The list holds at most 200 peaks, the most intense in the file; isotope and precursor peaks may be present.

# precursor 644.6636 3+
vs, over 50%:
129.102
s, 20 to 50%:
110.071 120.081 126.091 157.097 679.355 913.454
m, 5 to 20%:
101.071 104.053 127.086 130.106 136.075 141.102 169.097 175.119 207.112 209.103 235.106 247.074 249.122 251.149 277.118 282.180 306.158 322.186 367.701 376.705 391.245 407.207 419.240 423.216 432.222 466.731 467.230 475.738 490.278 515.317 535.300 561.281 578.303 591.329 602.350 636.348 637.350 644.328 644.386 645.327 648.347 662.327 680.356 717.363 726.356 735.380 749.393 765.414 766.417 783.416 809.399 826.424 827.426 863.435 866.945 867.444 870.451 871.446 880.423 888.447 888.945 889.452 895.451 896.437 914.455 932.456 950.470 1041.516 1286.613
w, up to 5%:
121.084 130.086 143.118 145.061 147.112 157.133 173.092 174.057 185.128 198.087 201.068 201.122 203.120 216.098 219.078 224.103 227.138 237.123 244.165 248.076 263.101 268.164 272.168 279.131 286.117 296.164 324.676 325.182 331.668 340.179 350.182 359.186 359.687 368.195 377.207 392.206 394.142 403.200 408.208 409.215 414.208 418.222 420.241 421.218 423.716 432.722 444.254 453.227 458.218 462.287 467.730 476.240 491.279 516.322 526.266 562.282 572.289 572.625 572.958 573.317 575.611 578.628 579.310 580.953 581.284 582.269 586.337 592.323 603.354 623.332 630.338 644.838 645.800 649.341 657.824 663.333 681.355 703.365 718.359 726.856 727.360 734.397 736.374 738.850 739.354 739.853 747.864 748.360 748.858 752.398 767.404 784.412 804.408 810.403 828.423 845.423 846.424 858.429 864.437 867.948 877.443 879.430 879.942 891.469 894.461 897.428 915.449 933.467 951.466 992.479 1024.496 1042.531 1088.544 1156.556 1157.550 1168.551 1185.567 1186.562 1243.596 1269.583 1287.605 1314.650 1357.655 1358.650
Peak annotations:
m/z 129.102: a2
m/z 120.081: imm F
m/z 679.355: y5
m/z 913.454: y7
m/z 157.097: b2
m/z 110.071: imm H
m/z 175.119: y1
m/z 826.424: y6
m/z 407.207: y3
m/z 578.303: y4
m/z 662.327: y5-NH3
m/z 169.097: internal PA
m/z 419.240: internal PALH
m/z 490.278: internal PALHA
m/z 104.053: imm M
m/z 101.071: imm Q
m/z 680.356: y5 iso1
m/z 888.945: y16^2+ iso1
m/z 914.455: y7 iso1
m/z 209.103: internal HA
m/z 888.447: y16^2+
m/z 896.437: y7-NH3
m/z 827.426: y6 iso1
m/z 207.112: internal SF-CO
m/z 561.281: y4-NH3
m/z 306.158: y2
m/z 895.451: y7-H2O
m/z 249.122: internal FT
m/z 1286.613: y11
m/z 141.102: internal PA-CO
m/z 809.399: y6-NH3
m/z 322.186: internal ALH
m/z 130.106: a2 iso1
m/z 235.106: internal SF
m/z 282.180: internal PAL
m/z 251.149: internal LH
m/z 889.452: y16^2+ iso2
m/z 1041.516: y8
m/z 1357.655: y12
m/z 747.864: y13^2+
m/z 663.333: y5-NH3 iso1
m/z 579.310: y4 iso1
m/z 185.128: internal AL
m/z 739.354: y13-H2O^2+ iso1
m/z 748.360: y13^2+ iso1
m/z 121.084: imm F iso1
m/z 491.279: internal PALHA iso1
m/z 408.208: y3 iso1
m/z 268.164: internal VPA
m/z 1358.650: y12 iso1
m/z 1185.567: y10
m/z 810.403: y6-NH3 iso1
m/z 681.355: y5 iso2
m/z 1024.496: y8-NH3
m/z 1186.562: y10 iso1
m/z 331.668: y5-NH3^2+
m/z 420.241: internal PALH iso1
m/z 748.858: y13^2+ iso2
m/z 216.098: internal SQ
m/z 340.179: y5^2+
m/z 562.282: y4-NH3 iso1
m/z 804.408: y14^2+
m/z 1088.544: b12-H2O
m/z 198.087: internal SQ-H2O
m/z 879.430: b17^2+
m/z 157.133: internal AL-CO
m/z 828.423: y6 iso2
m/z 738.850: y13-H2O^2+
m/z 739.853: y13-H2O^2+ iso2
m/z 1269.583: y11-NH3
m/z 173.092: internal AT
m/z 891.469: b10
m/z 145.061: internal GS
Putative peptide: GVPALHATGSQSFTK(carb)TMR
Assignment confidence: 90%
Modified residues: carbamylation on K15 | Elemental formula: C82H134N26O26S | Monoisotopic mass: 1930.9683 Da | Error: +0.3 ppm | Matched intensity: 51% | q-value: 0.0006 | Protein's organism: Streptomyces coelicolor | Residues whose order the peaks leave open: G1-V2, P3-A4, G9-S10

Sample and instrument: The analysed material came from Streptomyces coelicolor. Cleaved with trypsin. MS instrument: Q Exactive HF-X | fragmentation: HCD.